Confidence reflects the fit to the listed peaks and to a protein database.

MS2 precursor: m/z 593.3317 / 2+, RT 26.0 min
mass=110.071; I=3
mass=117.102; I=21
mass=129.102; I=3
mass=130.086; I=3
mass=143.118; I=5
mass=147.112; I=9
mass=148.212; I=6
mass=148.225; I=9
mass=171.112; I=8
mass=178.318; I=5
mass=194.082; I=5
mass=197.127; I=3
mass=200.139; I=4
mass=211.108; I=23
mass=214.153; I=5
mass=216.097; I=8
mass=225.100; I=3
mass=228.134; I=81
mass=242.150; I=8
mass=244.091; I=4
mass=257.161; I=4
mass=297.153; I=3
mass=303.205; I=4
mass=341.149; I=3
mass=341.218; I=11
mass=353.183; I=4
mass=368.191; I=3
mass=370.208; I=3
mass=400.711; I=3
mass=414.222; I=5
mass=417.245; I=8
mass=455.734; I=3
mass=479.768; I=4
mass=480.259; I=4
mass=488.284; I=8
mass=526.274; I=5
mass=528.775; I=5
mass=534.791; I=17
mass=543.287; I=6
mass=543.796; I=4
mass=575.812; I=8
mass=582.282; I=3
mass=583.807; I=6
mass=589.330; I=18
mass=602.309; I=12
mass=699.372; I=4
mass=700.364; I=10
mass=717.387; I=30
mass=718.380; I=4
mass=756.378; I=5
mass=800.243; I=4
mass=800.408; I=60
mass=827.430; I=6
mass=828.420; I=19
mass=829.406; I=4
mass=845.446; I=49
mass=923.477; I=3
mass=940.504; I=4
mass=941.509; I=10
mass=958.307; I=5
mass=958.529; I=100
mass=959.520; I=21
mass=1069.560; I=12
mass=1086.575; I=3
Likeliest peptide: VQIQQTANGVK
Probability: 99%
Chemical formula: C50H88N16O17; Theoretical neutral mass: 1184.6513 Da; Precursor error: -2.1 ppm; Bond coverage: 9 of 10; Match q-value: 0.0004; Measured neutral mass: 1184.649 Da
Peak annotations: y1-H2O at 129.10, y1-NH3 at 130.09, y1 at 147.11, a2 at 200.14, b2-NH3 at 211.11, int(QI-CO) at 214.15, b2 at 228.13, int(QI) at 242.15, y3 at 303.21, b3 at 341.22, int(QIQ) at 370.21, y8-H2O(2+) at 414.22, y4 at 417.25, y9(2+) at 479.77, y5 at 488.28, y10-H2O(2+) at 534.79, y10(2+) at 543.80, y6 at 589.33, y7-H2O at 699.37, y7-NH3 at 700.36, y7 at 717.39, y8-H2O at 827.43, y8-NH3 at 828.42, y8 at 845.45, y9-NH3 at 941.51, y9 at 958.53, y10-NH3 at 1069.56

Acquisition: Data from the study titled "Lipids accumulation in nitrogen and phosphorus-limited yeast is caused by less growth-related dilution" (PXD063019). Organisms in this study: Yarrowia lipolytica and Rhodotorula toruloides. Recorded for this sample: strain: IFO0880; material: cells; method: label-free data-dependent acquisition, Orbitrap Fusion Lumos. Proteolytic enzyme: trypsin. Fragmented using HCD.